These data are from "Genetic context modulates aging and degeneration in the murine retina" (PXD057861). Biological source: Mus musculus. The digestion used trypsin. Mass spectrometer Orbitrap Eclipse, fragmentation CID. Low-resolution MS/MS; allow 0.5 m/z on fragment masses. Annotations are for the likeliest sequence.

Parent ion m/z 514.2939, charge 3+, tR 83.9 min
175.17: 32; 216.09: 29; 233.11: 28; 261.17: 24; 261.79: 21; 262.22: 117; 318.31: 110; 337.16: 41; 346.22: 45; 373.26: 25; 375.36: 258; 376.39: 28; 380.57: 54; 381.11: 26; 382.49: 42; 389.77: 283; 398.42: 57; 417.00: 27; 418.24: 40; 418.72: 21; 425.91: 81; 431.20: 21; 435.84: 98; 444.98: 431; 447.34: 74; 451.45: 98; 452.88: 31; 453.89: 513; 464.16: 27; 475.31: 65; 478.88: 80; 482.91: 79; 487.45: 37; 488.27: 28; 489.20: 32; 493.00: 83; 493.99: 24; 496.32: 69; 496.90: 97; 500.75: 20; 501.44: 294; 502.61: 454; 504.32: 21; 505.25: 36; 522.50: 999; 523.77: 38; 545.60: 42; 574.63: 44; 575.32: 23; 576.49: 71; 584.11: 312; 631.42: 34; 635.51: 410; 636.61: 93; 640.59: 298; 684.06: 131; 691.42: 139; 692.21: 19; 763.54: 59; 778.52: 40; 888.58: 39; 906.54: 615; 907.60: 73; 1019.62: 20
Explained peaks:
y1 +R 175.17
y2 +S 262.22
y3 +I 375.36
y4 +F 522.50
y5 +I 635.51
y5(2+) 318.31
y6 +Q 763.54
y6(2+) 382.49
y7(2+) +S 425.91
b2 +(tmtpro)-LG 475.31
b3 +T 576.49
b4 +D 691.42
b5 +S 778.52
b5(2+) 389.77
b6 +Q 906.54
b6(2+) 453.89
b7 +I 1019.62
b8(2+) +F 584.11
b9(2+) +I 640.59
b10(2+) +S 684.06
y4-H2O 504.32
b6-H2O 888.58
b6-H2O(2+) 444.98
b7-H2O(2+) 501.44
a2 447.34
y3 iso1 376.39
y5 iso1 636.61
b6 iso1 907.60
Sequences that fit:
  (tmtpro)-LGTDSQIFISR, probability 0.99
Mods: a TMTpro tag on the N-terminus | Formula: C62[13C]7H114N16[15N]2O21 | Calculated mass: 1539.8581 Da | Backbone bonds with an ion: 9 of 10 | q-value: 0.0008 | Protein match: Rab GDP dissociation inhibitor beta (Gdi2, Q61598) | Protein positions: 392-402 | Organism: Mus musculus | Observed mass: 1539.860 Da | Specificity: one end was not made by the enzyme | Order not fixed by the main ion series: L1-G2